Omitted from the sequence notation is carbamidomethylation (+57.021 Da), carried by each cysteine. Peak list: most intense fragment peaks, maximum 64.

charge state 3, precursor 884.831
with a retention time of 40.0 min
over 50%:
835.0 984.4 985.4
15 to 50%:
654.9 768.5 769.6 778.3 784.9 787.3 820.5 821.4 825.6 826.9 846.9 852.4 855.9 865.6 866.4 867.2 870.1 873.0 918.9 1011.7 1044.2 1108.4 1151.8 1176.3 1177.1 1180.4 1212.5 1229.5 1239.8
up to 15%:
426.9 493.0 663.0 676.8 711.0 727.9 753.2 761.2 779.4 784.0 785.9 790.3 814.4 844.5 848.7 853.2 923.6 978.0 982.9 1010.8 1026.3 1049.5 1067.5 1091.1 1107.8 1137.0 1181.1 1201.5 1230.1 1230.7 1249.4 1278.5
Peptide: ATKHEQIIQYIETLPVGEKLSVR [firm]
Intensity explained: 41%; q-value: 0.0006; Protein: Putative transcriptional regulator (C8U37_1332, A0A2T5I7Z6); Residues: 2-24; Stretches of unproven order: A1-K3, E5-I8, I11-E12, P15-E18, K19-V22
Peaks accounted for: 984.4 -> y9, 985.4 -> y9 iso1, 835.0 -> b14++, 1177.1 -> y20++, 826.9 -> b22+++, 778.3 -> b13++, 784.9 -> y20+++, 769.6 -> b13-H2O++, 866.4 -> y15++, 1239.8 -> b22++, 1108.4 -> y19++, 1212.5 -> b10, 1049.5 -> b9, 1026.3 -> b18++, 727.9 -> b12++, 493.0 -> y9++

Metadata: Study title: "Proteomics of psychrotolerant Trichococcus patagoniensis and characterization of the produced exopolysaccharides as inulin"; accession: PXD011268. The origin of the sample is Trichococcus patagoniensis. Experimental condition: strain: DSM 18806T; material: cells; treatment: growth at 0 °C; extract: French press lysate, in-gel tryptic digest; fraction: gel slice c. Protein cleavage by trypsin. Instrument: LTQ Orbitrap, CID. Fragment tolerance: 0.5 m/z.